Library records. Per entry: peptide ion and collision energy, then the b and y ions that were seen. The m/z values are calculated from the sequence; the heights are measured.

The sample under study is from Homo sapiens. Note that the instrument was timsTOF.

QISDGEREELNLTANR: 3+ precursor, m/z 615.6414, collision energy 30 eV
360.199(74) = y3
461.247(44) = y4
574.331(18) = y5
636.297(86) = b11^2
672.847(63) = y11^2
688.374(78) = y6
692.839(60) = b12^2
701.358(94) = y12^2
758.871(64) = y13^2
801.458(62) = y7
802.387(100) = y14^2
858.929(73) = y15^2
1059.543(61) = y9
1157.543(55) = b10

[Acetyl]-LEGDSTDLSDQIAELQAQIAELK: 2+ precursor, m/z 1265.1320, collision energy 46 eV
285.145(87) = b2
389.239(57) = y3
460.277(100) = y4
573.361(73) = y5
701.419(53) = y6
760.300(86) = b7
772.456(47) = y7
873.384(62) = b8
900.515(71) = y8
960.416(39) = b9
1013.599(70) = y9
1075.443(63) = b10
1142.642(56) = y10
1213.679(30) = y11
1316.585(69) = b12
1326.763(12) = y12
1387.622(48) = b13
1516.665(41) = b14
1569.848(22) = y14
1656.880(54) = y15

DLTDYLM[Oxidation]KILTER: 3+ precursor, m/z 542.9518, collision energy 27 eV
405.209(84) = y3
510.300(100) = y8^2
518.293(75) = y4
591.831(89) = y9^2
631.377(22) = y5
649.345(78) = y10^2
699.869(64) = y11^2
759.472(72) = y6
906.508(76) = y7
1019.592(71) = y8

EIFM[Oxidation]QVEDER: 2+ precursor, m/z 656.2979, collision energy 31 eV
243.134(53) = b2
304.162(52) = y2
419.188(38) = y3
537.238(17) = b4
548.231(100) = y4
647.299(40) = y5
764.365(34) = b6
775.358(22) = y6
893.407(19) = b7
922.393(31) = y7
1069.462(27) = y8

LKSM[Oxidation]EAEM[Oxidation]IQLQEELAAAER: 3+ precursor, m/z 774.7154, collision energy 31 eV
304.162(27) = y2
446.236(25) = y4
508.754(33) = y9^2
517.273(30) = y5
533.251(54) = b9^2
565.296(100) = y10^2
597.281(36) = b10^2
629.325(45) = y11^2
630.357(27) = y6
653.823(33) = b11^2
676.333(30) = b6
717.852(50) = b12^2
759.385(12) = y13^2
759.400(27) = y7
782.373(46) = b13^2
805.376(25) = b7
846.895(50) = b14^2
888.442(19) = y8
903.437(32) = b15^2
938.955(33) = b16^2
952.411(60) = b8
1016.501(26) = y9
1065.495(73) = b9
1129.585(25) = y10
1193.554(30) = b10
1306.638(20) = b11

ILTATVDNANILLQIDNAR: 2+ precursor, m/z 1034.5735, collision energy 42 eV
475.226(100) = y4
500.308(63) = b5
588.310(47) = y5
599.376(61) = b6
714.403(49) = b7
716.369(45) = y6
828.446(37) = b8
829.453(84) = y7
899.483(45) = b9
942.537(29) = y8
1013.526(86) = b10
1055.621(46) = y9
1126.610(86) = b11
1169.664(34) = y10
1240.701(80) = y11
1354.744(17) = y12
1469.771(34) = y13
1593.921(17) = b15

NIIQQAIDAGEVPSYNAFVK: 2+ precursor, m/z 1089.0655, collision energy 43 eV
578.330(38) = y5
597.336(67) = b5
668.373(29) = b6
741.393(20) = y6
781.457(29) = b7
828.425(27) = y7
896.484(33) = b8
925.478(100) = y8
967.521(96) = b9
1024.542(28) = b10
1024.546(38) = y9
1153.585(84) = b11
1153.589(27) = y10
1210.610(5) = y11
1252.653(29) = b12
1281.647(33) = y12
1396.674(6) = y13
1509.758(23) = y14